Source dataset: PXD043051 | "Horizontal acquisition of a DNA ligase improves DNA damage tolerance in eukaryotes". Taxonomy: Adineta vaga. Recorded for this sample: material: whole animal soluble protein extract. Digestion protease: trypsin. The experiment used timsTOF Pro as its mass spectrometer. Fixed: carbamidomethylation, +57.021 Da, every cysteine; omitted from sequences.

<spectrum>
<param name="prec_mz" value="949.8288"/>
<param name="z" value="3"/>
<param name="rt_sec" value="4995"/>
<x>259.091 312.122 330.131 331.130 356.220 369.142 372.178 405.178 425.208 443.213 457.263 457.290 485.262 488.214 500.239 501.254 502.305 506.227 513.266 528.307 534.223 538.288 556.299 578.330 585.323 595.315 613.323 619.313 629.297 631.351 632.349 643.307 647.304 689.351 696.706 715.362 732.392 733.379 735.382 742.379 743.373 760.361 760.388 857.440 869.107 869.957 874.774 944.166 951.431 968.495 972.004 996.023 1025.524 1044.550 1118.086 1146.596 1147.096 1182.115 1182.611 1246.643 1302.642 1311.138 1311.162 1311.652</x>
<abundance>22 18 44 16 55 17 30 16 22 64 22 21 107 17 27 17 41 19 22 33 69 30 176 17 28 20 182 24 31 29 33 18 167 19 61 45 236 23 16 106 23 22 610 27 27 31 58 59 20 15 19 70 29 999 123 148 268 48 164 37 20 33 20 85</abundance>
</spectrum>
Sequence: unidentified